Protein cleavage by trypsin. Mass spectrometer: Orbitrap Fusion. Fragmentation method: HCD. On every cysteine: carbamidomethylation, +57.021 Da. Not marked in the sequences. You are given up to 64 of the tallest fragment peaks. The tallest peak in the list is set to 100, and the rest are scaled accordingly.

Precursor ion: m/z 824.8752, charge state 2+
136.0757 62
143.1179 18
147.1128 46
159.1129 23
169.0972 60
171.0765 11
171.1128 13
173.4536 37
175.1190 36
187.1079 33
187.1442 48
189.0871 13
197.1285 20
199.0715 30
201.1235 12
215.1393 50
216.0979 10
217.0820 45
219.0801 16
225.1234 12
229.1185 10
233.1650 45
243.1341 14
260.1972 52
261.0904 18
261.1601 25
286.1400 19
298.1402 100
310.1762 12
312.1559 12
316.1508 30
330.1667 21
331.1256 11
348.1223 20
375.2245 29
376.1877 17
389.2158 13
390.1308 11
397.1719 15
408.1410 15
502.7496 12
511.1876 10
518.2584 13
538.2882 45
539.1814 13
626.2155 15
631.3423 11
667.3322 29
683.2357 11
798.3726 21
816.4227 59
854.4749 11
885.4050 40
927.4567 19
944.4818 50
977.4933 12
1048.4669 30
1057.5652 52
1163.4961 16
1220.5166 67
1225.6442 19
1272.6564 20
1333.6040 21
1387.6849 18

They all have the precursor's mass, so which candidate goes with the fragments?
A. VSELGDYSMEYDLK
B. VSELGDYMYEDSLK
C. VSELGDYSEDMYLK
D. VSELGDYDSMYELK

Answer A: VSELGDYSMEYDLK. b and y ion matches: 13 for A, 9 for B, 10 for C and 9 for D.

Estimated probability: 99%
Peak assignments:
136.08 → Imm-Y
143.12 → internal-LG-CO
147.11 → y1
159.11 → a2
169.10 → b2-H2O
171.11 → internal-LG
187.11 → b2
189.09 → internal-SE-CO
199.07 → internal-SE-H2O
201.12 → internal-DL-CO
215.14 → internal-EL-CO
217.08 → internal-SE
219.08 → internal-SM
225.12 → internal-EL-H2O
229.12 → internal-DL
243.13 → internal-EL
260.20 → y2
261.09 → internal-ME
286.14 → internal-LGD
298.14 → b3-H2O
312.16 → internal-SEL-H2O
316.15 → b3
330.17 → internal-SEL
348.12 → internal-SME
375.22 → y3
390.13 → internal-EYD-H2O
408.14 → internal-EYD
511.19 → internal-YSME
538.29 → y4
539.18 → internal-MEYD
667.33 → y5
798.37 → y6
885.41 → y7
1048.47 → y8
1163.50 → y9
1220.52 → y10
1333.60 → y11
Likely co-fragmented peptide: FLDSQLQGQLEVDR/2 at m/z 824.42, with y1 175.12, b2 261.16, b3 376.19, y3 389.22, y4 518.26, y5 631.34, y7 816.42, y8 944.48, y9 1057.57, y11 1272.66, y12 1387.68